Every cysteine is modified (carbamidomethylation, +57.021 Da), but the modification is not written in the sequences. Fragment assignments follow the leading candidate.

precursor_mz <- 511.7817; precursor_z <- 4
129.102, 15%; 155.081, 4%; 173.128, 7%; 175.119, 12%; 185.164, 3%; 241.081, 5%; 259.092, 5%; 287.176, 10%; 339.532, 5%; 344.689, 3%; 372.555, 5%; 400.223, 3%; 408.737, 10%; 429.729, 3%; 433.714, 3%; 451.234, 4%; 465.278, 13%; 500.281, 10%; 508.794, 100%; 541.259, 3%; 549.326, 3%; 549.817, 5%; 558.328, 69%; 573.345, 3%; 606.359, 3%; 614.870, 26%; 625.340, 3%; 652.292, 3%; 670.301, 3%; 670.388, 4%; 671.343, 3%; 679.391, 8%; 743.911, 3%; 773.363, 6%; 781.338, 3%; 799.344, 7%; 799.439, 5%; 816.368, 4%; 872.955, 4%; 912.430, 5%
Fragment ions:
ion	m/z
y1 +R	175.12
y4 +RIE	573.35
y4++	287.18
y5++ +D	344.69
y6++ +K	408.74
y7++ +L	465.28
y8++ +S	508.79
y8+++	339.53
y9++ +V	558.33
y9+++	372.56
y10++ +L	614.87
y11++ +E	679.39
y12++ +E	743.91
y14++ +EE	872.96
b6	816.37
y5-NH3	671.34
y6-NH3	799.44
y8-NH3++	500.28
y9-H2O++	549.33
y9-NH3++	549.82
y10-NH3++	606.36
y11-H2O++	670.39
b4-NH3	541.26
b5-NH3	670.30
b6-NH3	799.34
b7-NH3	912.43
internal EE-H2O	241.08
internal EE	259.09
Proposed peptide: [Carbamyl]-KKEEEELVSLKDRIER (confidence 99%)
Molecular formula: C86H150N26O31
Precursor error: +0.8 ppm
Matched intensity: 86%
Cleavages seen: 11 of 15
Organism: Homo sapiens
Neutral mass: 2043.098 Da
Stretches of unproven order: K1-K2, R13-E15

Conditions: The sample was taken from Homo sapiens. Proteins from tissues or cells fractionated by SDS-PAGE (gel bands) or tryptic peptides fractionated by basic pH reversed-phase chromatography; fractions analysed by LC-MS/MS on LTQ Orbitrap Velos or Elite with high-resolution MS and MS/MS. The protease here was trypsin. Fragmentation technique: HCD.